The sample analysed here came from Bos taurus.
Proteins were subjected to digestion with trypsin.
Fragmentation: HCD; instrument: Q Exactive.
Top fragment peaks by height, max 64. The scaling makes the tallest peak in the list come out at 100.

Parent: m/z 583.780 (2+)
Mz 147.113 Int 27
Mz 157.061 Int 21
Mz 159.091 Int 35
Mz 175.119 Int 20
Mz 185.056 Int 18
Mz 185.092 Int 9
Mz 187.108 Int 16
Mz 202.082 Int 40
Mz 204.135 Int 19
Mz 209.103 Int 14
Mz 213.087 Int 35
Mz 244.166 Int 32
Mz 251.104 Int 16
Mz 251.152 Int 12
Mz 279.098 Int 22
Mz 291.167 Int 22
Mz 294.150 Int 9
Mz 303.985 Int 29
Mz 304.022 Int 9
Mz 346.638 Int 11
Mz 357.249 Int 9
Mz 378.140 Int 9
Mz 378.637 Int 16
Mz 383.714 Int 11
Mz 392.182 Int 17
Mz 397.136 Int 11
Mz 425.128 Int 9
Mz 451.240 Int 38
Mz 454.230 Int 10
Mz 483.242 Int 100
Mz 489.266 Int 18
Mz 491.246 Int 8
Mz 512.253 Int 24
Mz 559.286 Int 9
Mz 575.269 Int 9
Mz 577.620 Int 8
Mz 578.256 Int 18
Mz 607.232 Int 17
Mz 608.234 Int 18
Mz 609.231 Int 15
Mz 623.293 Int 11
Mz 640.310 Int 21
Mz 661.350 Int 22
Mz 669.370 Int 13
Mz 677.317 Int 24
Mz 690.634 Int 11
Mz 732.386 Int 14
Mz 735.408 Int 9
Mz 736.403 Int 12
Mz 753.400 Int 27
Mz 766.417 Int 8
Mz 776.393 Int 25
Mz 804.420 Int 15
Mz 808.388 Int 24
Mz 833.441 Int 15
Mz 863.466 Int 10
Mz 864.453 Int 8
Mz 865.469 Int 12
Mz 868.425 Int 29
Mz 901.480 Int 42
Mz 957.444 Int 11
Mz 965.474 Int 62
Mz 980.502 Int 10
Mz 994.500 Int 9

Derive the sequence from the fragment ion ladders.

The 2+ precursor ion, m/z 583.780, has neutral mass 1165.545 Da.

Beginning at water plus a proton (19.018), read the y ions from the C-terminus:
y1 147.113: +128.095 = K
y2 294.150: +147.037 = M(+15.99)
y4 512.253: +218.103 = a gap consistent with A + F
y5 640.310: +128.057 = Q
y6 753.400: +113.090 = L/I
y7 868.425: +115.025 = D
y8 965.474: +97.049 = P
From the final y ion to the whole peptide (MH+): 201.08 = a gap consistent with N + S

What the steps support is [201.08 Da]PDLQ[218.103 Da]M(+15.99)K; they leave the rest open. Any L could be I.

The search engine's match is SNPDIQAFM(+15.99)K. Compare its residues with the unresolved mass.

SN accounts for the 201.08 gap (calc. 201.075).
AF accounts for the 218.103 gap (calc. 218.106).
The peptide's calculated mass is 1165.544 Da.

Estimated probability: 99%
Identified fragments: 147.11 is y1, 185.06 is b2-NH3, 202.08 is b2, 294.15 is y2, 397.14 is b4-NH3, 451.24 is y8-CH4SO²⁺, 454.23 is internal PDIQ, 483.24 is y8²⁺, 512.25 is y4, 575.27 is precursor-NH3²⁺, 623.29 is y5-NH3, 640.31 is y5, 753.40 is y6, 868.43 is y7, 901.48 is y8-CH4SO, 965.47 is y8
Further peaks fit a co-eluting peptide: VSFTGSVPTGSK [z=2] - 187.11 is b2, 291.17 is y3, 489.27 is y5, 732.39 is y8, 833.44 is y9, 980.50 is y10